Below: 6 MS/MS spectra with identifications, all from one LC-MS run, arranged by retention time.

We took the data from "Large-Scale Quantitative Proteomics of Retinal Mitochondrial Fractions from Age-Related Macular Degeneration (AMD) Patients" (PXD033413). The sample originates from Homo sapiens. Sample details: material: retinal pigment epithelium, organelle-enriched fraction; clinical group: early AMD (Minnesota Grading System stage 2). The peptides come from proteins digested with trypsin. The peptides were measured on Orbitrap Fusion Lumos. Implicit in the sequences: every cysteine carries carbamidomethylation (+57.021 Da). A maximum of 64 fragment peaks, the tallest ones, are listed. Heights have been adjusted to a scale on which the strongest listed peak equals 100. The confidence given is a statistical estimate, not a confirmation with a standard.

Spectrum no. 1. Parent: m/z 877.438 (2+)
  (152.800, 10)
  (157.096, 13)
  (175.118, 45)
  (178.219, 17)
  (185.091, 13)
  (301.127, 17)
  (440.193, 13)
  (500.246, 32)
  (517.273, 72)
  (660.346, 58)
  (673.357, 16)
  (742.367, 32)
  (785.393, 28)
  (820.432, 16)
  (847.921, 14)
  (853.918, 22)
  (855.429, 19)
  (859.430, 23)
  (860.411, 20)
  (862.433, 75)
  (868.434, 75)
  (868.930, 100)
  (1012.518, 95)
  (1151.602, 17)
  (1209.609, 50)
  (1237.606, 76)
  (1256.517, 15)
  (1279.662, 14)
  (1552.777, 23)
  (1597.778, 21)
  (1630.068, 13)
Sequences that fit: {"SPSWQRPNQGVPSTGR": "high"}
Modified residues: none
Cleavages seen: 5 of 15
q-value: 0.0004
Peak assignments:
  (152.800, 10) <?>
  (157.096, 13) <a(2)>
  (175.118, 45) <y(1)>
  (178.219, 17) <?>
  (185.091, 13) <b(2)>
  (301.127, 17) <?>
  (440.193, 13) <b(4)-H2O>
  (500.246, 32) <y(5)-NH3>
  (517.273, 72) <y(5)>
  (660.346, 58) <?>
  (673.357, 16) <y(7)>
  (742.367, 32) <b(6)>
  (785.393, 28) <y(14)^2>
  (820.432, 16) <?>
  (847.921, 14) <?>
  (853.918, 22) <?>
  (855.429, 19) <?>
  (859.430, 23) <?>
  (860.411, 20) <?>
  (862.433, 75) <?>
  (868.434, 75) <prec-H2O^2>
  (868.930, 100) <prec-NH3^2>
  (1012.518, 95) <y(10)>
  (1151.602, 17) <y(11)-NH3>
  (1209.609, 50) <a(11)>
  (1237.606, 76) <b(11)>
  (1256.517, 15) <?>
  (1279.662, 14) <y(12)-NH3>
  (1552.777, 23) <y(14)-NH3>
  (1597.778, 21) <?>
  (1630.068, 13) <?>

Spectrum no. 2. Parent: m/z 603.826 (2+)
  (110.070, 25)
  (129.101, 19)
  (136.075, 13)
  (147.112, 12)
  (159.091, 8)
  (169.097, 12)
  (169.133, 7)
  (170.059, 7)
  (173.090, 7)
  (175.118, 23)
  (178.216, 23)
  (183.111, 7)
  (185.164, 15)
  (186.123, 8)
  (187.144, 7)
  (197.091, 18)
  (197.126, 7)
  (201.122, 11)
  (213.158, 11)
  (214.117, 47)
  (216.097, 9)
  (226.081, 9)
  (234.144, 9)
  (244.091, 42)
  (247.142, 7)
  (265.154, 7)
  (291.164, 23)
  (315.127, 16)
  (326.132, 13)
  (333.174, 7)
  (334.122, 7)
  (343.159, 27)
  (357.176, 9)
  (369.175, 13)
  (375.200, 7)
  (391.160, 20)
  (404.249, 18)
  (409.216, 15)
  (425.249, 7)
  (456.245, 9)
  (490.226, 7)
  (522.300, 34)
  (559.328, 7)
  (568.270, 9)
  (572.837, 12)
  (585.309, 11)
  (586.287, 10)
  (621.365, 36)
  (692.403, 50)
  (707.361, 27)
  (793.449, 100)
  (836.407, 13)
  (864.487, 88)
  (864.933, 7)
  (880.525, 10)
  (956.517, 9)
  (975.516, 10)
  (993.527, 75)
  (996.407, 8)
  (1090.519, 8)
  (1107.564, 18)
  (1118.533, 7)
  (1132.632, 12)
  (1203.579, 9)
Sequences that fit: {"VNEATAVLYAR": "very high"}
Modified residues: none
Cleavages seen: 9 of 10
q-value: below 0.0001
Peak assignments:
  (110.070, 25) <?>
  (129.101, 19) <?>
  (136.075, 13) <immonium Y>
  (147.112, 12) <?>
  (159.091, 8) <?>
  (169.097, 12) <?>
  (169.133, 7) <?>
  (170.059, 7) <?>
  (173.090, 7) <internal AT>
  (175.118, 23) <y(1)>
  (178.216, 23) <?>
  (183.111, 7) <?>
  (185.164, 15) <internal VL-CO>
  (186.123, 8) <a(2)>
  (187.144, 7) <?>
  (197.091, 18) <b(2)-NH3>
  (197.126, 7) <?>
  (201.122, 11) <?>
  (213.158, 11) <internal VL>
  (214.117, 47) <b(2)>
  (216.097, 9) <internal NE-CO>
  (226.081, 9) <internal NE-H2O>
  (234.144, 9) <?>
  (244.091, 42) <internal NE>
  (247.142, 7) <?>
  (265.154, 7) <?>
  (291.164, 23) <?>
  (315.127, 16) <internal NEA>
  (326.132, 13) <b(3)-NH3>
  (333.174, 7) <?>
  (334.122, 7) <?>
  (343.159, 27) <b(3)>
  (357.176, 9) <?>
  (369.175, 13) <?>
  (375.200, 7) <?>
  (391.160, 20) <?>
  (404.249, 18) <?>
  (409.216, 15) <y(3)>
  (425.249, 7) <?>
  (456.245, 9) <?>
  (490.226, 7) <?>
  (522.300, 34) <y(4)>
  (559.328, 7) <?>
  (568.270, 9) <b(6)-H2O>
  (572.837, 12) <?>
  (585.309, 11) <?>
  (586.287, 10) <?>
  (621.365, 36) <y(5)>
  (692.403, 50) <y(6)>
  (707.361, 27) <?>
  (793.449, 100) <y(7)>
  (836.407, 13) <?>
  (864.487, 88) <y(8)>
  (864.933, 7) <?>
  (880.525, 10) <?>
  (956.517, 9) <?>
  (975.516, 10) <y(9)-H2O>
  (993.527, 75) <y(9)>
  (996.407, 8) <?>
  (1090.519, 8) <?>
  (1107.564, 18) <y(10)>
  (1118.533, 7) <?>
  (1132.632, 12) <?>
  (1203.579, 9) <?>

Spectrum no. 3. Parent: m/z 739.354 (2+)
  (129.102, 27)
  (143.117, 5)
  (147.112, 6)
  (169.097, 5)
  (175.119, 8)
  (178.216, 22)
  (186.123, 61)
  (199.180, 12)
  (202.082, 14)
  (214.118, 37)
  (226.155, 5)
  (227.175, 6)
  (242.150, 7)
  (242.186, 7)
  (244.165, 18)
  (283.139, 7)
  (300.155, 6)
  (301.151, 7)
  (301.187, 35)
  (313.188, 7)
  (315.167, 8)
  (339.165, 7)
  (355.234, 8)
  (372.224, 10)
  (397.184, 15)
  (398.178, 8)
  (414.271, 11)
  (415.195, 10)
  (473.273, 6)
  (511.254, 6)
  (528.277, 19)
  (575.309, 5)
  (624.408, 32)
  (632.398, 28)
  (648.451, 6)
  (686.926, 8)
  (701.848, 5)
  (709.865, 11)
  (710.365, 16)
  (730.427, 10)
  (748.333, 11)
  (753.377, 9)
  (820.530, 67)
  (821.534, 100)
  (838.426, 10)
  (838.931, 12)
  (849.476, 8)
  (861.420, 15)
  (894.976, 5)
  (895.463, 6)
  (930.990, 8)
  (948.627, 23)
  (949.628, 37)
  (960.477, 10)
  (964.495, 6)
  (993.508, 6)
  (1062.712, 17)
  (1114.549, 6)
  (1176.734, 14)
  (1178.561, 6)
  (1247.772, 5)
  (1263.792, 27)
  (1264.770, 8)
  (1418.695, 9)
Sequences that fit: {"ADIAM[Oxidation]VICDTPQK": "high", "ADIAM[Oxidation]VICDTQPK": "very low"}
Two adjacent residues could be the other way round.
Modified residues: oxidation on M5
Cleavages seen: 7 of 12
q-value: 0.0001
Peak assignments under the best match:
  (129.102, 27) <y(1)-H2O>
  (143.117, 5) <?>
  (147.112, 6) <y(1)>
  (169.097, 5) <?>
  (175.119, 8) <?>
  (178.216, 22) <?>
  (186.123, 61) <?>
  (199.180, 12) <?>
  (202.082, 14) <?>
  (214.118, 37) <?>
  (226.155, 5) <?>
  (227.175, 6) <?>
  (242.150, 7) <?>
  (242.186, 7) <?>
  (244.165, 18) <?>
  (283.139, 7) <?>
  (300.155, 6) <b(3)>
  (301.151, 7) <?>
  (301.187, 35) <?>
  (313.188, 7) <?>
  (315.167, 8) <?>
  (339.165, 7) <?>
  (355.234, 8) <?>
  (372.224, 10) <y(3)>
  (397.184, 15) <?>
  (398.178, 8) <?>
  (414.271, 11) <?>
  (415.195, 10) <?>
  (473.273, 6) <y(4)>
  (511.254, 6) <?>
  (528.277, 19) <?>
  (575.309, 5) <?>
  (624.408, 32) <?>
  (632.398, 28) <?>
  (648.451, 6) <?>
  (686.926, 8) <?>
  (701.848, 5) <?>
  (709.865, 11) <?>
  (710.365, 16) <?>
  (730.427, 10) <?>
  (748.333, 11) <y(6)>
  (753.377, 9) <?>
  (820.530, 67) <?>
  (821.534, 100) <?>
  (838.426, 10) <?>
  (838.931, 12) <?>
  (849.476, 8) <?>
  (861.420, 15) <y(7)>
  (894.976, 5) <?>
  (895.463, 6) <?>
  (930.990, 8) <?>
  (948.627, 23) <?>
  (949.628, 37) <?>
  (960.477, 10) <y(8)>
  (964.495, 6) <?>
  (993.508, 6) <?>
  (1062.712, 17) <?>
  (1114.549, 6) <?>
  (1176.734, 14) <?>
  (1178.561, 6) <y(10)>
  (1247.772, 5) <?>
  (1263.792, 27) <?>
  (1264.770, 8) <?>
  (1418.695, 9) <?>
Probable second peptide in the scan: NVSNLKPVPLIGPK/2 at m/z 738.45, with b(2) 214.12, y(2) 244.17, b(3) 301.15, y(3) 301.19, y(4) 414.27, b(4) 415.20, b(5) 528.28, y(6) 624.41, y(8) 820.53, y(9) 948.63

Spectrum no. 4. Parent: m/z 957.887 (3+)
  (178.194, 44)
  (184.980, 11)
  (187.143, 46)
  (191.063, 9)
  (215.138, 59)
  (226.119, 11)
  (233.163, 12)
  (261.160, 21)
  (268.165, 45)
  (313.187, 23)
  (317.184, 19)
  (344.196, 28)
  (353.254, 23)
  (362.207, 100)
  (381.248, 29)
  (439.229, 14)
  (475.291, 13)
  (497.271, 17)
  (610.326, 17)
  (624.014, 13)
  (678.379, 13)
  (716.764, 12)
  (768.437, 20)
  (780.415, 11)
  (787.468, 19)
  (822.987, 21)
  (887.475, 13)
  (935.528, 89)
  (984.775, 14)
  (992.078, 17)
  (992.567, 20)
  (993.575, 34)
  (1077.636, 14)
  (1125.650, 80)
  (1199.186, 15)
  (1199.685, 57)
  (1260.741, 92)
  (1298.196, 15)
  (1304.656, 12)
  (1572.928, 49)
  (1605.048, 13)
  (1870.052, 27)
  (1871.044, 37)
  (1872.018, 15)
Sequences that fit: {"TLFIFPGLLPEAPSKPGLPKPQATVPR": "high"}
Modified residues: none
Cleavages seen: 10 of 26
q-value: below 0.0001
Peak assignments:
  (178.194, 44) <?>
  (184.980, 11) <?>
  (187.143, 46) <a(2)>
  (191.063, 9) <?>
  (215.138, 59) <b(2)>
  (226.119, 11) <internal PQ>
  (233.163, 12) <internal LF-CO>
  (261.160, 21) <internal LF>
  (268.165, 45) <internal PGL>
  (313.187, 23) <internal PSK>
  (317.184, 19) <?>
  (344.196, 28) <b(3)-H2O>
  (353.254, 23) <?>
  (362.207, 100) <b(3)>
  (381.248, 29) <internal PGLL>
  (439.229, 14) <?>
  (475.291, 13) <b(4)>
  (497.271, 17) <internal PQATV>
  (610.326, 17) <?>
  (624.014, 13) <?>
  (678.379, 13) <?>
  (716.764, 12) <?>
  (768.437, 20) <y(7)>
  (780.415, 11) <?>
  (787.468, 19) <?>
  (822.987, 21) <?>
  (887.475, 13) <?>
  (935.528, 89) <y(18)^2>
  (984.775, 14) <?>
  (992.078, 17) <y(19)^2>
  (992.567, 20) <?>
  (993.575, 34) <y(9)>
  (1077.636, 14) <?>
  (1125.650, 80) <y(22)^2>
  (1199.186, 15) <y(23)^2>
  (1199.685, 57) <?>
  (1260.741, 92) <y(12)>
  (1298.196, 15) <?>
  (1304.656, 12) <?>
  (1572.928, 49) <y(15)>
  (1605.048, 13) <?>
  (1870.052, 27) <y(18)>
  (1871.044, 37) <y(18) M+1>
  (1872.018, 15) <?>

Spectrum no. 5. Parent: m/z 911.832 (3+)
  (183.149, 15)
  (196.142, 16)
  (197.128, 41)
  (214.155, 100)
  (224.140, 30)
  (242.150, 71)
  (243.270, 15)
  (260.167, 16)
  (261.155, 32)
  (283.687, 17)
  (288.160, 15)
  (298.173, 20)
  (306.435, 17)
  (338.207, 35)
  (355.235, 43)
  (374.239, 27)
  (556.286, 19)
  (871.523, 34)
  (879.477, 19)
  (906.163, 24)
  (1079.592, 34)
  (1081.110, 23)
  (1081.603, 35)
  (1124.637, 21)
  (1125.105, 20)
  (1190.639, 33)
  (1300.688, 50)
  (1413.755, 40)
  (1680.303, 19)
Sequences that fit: {"QLIMSPLITSHVIGENEPLTSVLNK": "high"}
Modified residues: none
Cleavages seen: 8 of 24
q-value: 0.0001
Peak assignments:
  (183.149, 15) <?>
  (196.142, 16) <?>
  (197.128, 41) <?>
  (214.155, 100) <a(2)>
  (224.140, 30) <b(2)-H2O>
  (242.150, 71) <b(2)>
  (243.270, 15) <?>
  (260.167, 16) <?>
  (261.155, 32) <y(2)>
  (283.687, 17) <?>
  (288.160, 15) <?>
  (298.173, 20) <?>
  (306.435, 17) <?>
  (338.207, 35) <b(3)-NH3>
  (355.235, 43) <b(3)>
  (374.239, 27) <y(3)>
  (556.286, 19) <b(5)-NH3>
  (871.523, 34) <y(8)>
  (879.477, 19) <?>
  (906.163, 24) <prec-NH3^3>
  (1079.592, 34) <?>
  (1081.110, 23) <y(20)^2>
  (1081.603, 35) <y(20)^2 M+1>
  (1124.637, 21) <?>
  (1125.105, 20) <?>
  (1190.639, 33) <?>
  (1300.688, 50) <y(12)>
  (1413.755, 40) <y(13)>
  (1680.303, 19) <?>

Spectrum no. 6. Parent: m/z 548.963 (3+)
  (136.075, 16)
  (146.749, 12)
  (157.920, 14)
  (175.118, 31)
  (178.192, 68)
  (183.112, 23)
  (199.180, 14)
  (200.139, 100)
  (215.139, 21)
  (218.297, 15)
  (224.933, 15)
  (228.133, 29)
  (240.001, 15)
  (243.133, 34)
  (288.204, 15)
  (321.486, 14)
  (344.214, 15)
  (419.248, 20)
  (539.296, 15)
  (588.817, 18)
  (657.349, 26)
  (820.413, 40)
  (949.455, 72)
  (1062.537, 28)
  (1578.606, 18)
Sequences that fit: {"NLLELIEYTHMLR": "very high"}
Modified residues: none
Cleavages seen: 8 of 12
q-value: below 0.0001
Peak assignments:
  (136.075, 16) <immonium Y>
  (146.749, 12) <?>
  (157.920, 14) <?>
  (175.118, 31) <y(1)>
  (178.192, 68) <?>
  (183.112, 23) <?>
  (199.180, 14) <?>
  (200.139, 100) <a(2)>
  (215.139, 21) <internal LE-CO>
  (218.297, 15) <?>
  (224.933, 15) <?>
  (228.133, 29) <b(2)>
  (240.001, 15) <?>
  (243.133, 34) <internal LE>
  (288.204, 15) <y(2)>
  (321.486, 14) <?>
  (344.214, 15) <?>
  (419.248, 20) <y(3)>
  (539.296, 15) <?>
  (588.817, 18) <?>
  (657.349, 26) <y(5)>
  (820.413, 40) <y(6)>
  (949.455, 72) <y(7)>
  (1062.537, 28) <y(8)>
  (1578.606, 18) <?>